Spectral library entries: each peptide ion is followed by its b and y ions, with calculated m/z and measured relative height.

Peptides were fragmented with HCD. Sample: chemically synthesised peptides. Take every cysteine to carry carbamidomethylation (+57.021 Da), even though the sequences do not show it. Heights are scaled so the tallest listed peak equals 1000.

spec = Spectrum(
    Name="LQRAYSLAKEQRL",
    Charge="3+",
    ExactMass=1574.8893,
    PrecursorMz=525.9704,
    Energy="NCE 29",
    ions=[(337.203, 333, "y5++"), (372.722, 333, "y6++"), (416.262, 333, "y3"), (545.304, 1000, "y4"), (580.825, 222, "b10++"), (673.399, 666, "y5"), (719.383, 444, "b6"), (744.436, 555, "y6"), (832.468, 444, "b7"), (903.505, 444, "b8")]
)

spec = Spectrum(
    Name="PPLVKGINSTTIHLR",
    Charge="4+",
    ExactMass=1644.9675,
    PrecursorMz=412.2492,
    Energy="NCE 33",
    ions=[(175.119, 360, "y1"), (195.113, 30, "b2"), (213.135, 360, "y3++"), (269.677, 80, "y4++"), (288.203, 380, "y2"), (296.694, 10, "b6++"), (308.197, 90, "b3"), (320.200, 60, "y5++"), (352.205, 30, "y9+++"), (370.724, 70, "y6++"), (407.265, 120, "b4"), (413.910, 30, "y11+++"), (414.240, 100, "y7++"), (425.262, 1000, "y3"), (446.933, 40, "y12+++"), (471.262, 80, "y8++"), (484.628, 30, "y13+++"), (516.979, 80, "y14+++"), (527.804, 40, "y9++"), (535.360, 40, "b5"), (538.346, 390, "y4"), (556.315, 80, "y10++"), (592.382, 30, "b6"), (611.364, 30, "b12++"), (620.362, 340, "y11++"), (639.394, 560, "y5"), (669.896, 110, "y12++"), (726.438, 50, "y13++"), (740.441, 250, "y6"), (819.509, 10, "b8"), (827.473, 220, "y7"), (906.541, 10, "b9"), (941.516, 200, "y8"), (1054.600, 20, "y9"), (1111.622, 160, "y10"), (1239.717, 10, "y11")]
)

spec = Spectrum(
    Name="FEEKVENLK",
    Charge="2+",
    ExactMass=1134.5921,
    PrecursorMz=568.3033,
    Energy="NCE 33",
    ions=[(147.113, 660, "y1"), (260.197, 230, "y2"), (277.118, 940, "b2"), (365.727, 120, "y6++"), (374.240, 340, "y3"), (406.161, 170, "b3"), (430.248, 160, "y7++"), (438.709, 40, "b7++"), (494.769, 180, "y8++"), (503.282, 540, "y4"), (534.256, 100, "b4"), (602.351, 860, "y5"), (633.324, 190, "b5"), (730.446, 580, "y6"), (762.367, 120, "b6"), (859.488, 1000, "y7"), (876.410, 200, "b7"), (988.531, 270, "y8")]
)

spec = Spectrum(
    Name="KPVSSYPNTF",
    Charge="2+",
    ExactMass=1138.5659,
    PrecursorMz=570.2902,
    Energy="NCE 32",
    ions=[(166.086, 290, "y1"), (226.155, 70, "b2"), (267.134, 240, "y2"), (325.223, 120, "b3"), (380.205, 40, "b7++"), (412.255, 60, "b4"), (478.230, 110, "y4"), (487.751, 20, "b9++"), (499.287, 90, "b5"), (662.351, 1000, "b6"), (759.404, 50, "b7"), (873.446, 410, "b8"), (974.494, 110, "b9")]
)

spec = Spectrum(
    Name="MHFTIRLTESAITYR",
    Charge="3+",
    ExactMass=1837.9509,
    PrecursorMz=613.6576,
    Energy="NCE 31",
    ions=[(175.119, 70, "y1"), (269.107, 400, "b2"), (416.175, 50, "b3"), (439.230, 40, "y3"), (552.314, 20, "y4"), (565.295, 10, "b9++"), (605.333, 30, "y10++"), (623.351, 20, "y5"), (661.875, 40, "y11++"), (710.383, 40, "y6"), (712.399, 270, "y12++"), (785.933, 1000, "y13++"), (839.426, 30, "y7"), (854.462, 150, "y14++"), (940.473, 20, "y8"), (1053.557, 20, "y9")]
)

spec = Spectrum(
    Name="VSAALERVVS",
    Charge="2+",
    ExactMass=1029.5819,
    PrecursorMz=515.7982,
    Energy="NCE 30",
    ions=[(106.050, 70, "y1"), (187.108, 510, "b2"), (205.118, 130, "y2"), (258.145, 160, "b3"), (329.182, 180, "b4"), (351.711, 40, "y6++"), (364.208, 330, "b7++"), (413.743, 190, "b8++"), (422.748, 30, "y8++"), (442.266, 30, "b5"), (460.288, 140, "y4"), (589.330, 550, "y5"), (702.414, 790, "y6"), (727.410, 240, "b7"), (773.452, 810, "y7"), (826.478, 550, "b8"), (844.489, 1000, "y8"), (925.547, 80, "b9"), (931.521, 780, "y9")]
)

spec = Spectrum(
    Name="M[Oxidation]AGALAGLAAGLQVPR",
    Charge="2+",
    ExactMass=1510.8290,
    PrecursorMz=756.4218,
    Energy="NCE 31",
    ions=[(175.119, 80, "y1"), (219.080, 310, "b2"), (272.172, 250, "y2"), (276.101, 210, "b3"), (347.138, 460, "b4"), (371.240, 50, "y3"), (460.222, 150, "b5"), (499.299, 50, "y4"), (531.260, 110, "b6"), (588.281, 80, "b7"), (669.404, 200, "y6"), (701.365, 60, "b8"), (740.441, 280, "y7"), (772.402, 50, "b9"), (811.478, 480, "y8"), (924.562, 160, "y9"), (981.584, 1000, "y10"), (1013.545, 50, "b12"), (1052.621, 940, "y11"), (1165.705, 360, "y12"), (1236.742, 140, "y13"), (1293.764, 140, "y14")]
)

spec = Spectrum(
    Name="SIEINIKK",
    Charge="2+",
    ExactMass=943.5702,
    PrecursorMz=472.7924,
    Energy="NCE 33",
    ions=[(147.113, 210, "y1"), (201.123, 350, "b2"), (251.671, 10, "y4++"), (275.208, 390, "y2"), (308.213, 80, "y5++"), (330.166, 50, "b3"), (443.250, 20, "b4"), (502.335, 1000, "y4"), (615.419, 340, "y5"), (798.472, 40, "b7")]
)